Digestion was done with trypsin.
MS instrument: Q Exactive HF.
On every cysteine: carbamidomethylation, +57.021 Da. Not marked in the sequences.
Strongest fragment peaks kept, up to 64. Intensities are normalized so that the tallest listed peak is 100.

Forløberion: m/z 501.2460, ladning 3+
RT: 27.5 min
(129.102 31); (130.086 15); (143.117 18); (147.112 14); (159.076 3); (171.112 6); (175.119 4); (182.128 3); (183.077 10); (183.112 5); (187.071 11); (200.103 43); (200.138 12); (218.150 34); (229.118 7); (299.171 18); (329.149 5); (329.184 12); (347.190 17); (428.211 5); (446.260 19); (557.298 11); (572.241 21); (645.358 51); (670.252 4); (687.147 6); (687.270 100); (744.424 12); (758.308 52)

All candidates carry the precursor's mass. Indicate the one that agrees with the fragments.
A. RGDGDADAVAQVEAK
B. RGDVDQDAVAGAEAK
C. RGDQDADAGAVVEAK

(A)
Looking at matched b and y ions, we get 9 for A, 4 for B and 7 for C.

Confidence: firm
Interpreted peaks: 129.10 = y1-18, 130.09 = y1-17, 143.12 = internal AV-28, 147.11 = y1, 159.08 = internal DA-28, 171.11 = internal AV, 187.07 = internal DA, 200.10 = internal AQ, 200.14 = y2-18, 218.15 = y2, 229.12 = internal VE, 299.17 = internal VAQ, 329.18 = y3-18, 347.19 = y3, 428.21 = internal AQVE, 446.26 = y4, 572.24 = b6, 645.36 = y6, 687.27 = b7, 744.42 = y7, 758.31 = b8